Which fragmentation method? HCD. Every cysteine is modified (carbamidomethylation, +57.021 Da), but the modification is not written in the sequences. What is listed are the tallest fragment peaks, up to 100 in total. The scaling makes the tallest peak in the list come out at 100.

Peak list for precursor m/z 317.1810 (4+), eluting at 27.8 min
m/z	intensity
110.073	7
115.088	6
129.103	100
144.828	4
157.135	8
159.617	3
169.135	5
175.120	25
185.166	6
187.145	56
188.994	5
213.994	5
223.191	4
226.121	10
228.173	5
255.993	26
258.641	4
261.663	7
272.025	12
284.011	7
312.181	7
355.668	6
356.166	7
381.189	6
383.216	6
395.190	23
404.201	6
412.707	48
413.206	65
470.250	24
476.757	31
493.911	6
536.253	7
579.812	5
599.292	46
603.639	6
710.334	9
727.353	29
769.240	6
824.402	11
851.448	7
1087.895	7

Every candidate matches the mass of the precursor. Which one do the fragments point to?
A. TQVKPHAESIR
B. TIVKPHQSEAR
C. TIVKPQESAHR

Choice C (TIVKPQESAHR). Matched b and y ions: 1 for A, 5 for B and 9 for C.

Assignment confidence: high
Peak identities:
- imm H, 110.073
- y1, 175.120
- a2, 187.145
- PQ internal, 226.121
- VK internal, 228.173
- y2, 312.181
- y6-NH3++, 355.668
- y3, 383.216
- y7-NH3++, 404.201
- y7++, 412.707
- y4, 470.250
- y8++, 476.757
- y5, 599.292
- y6-NH3, 710.334
- y6, 727.353
- y7, 824.402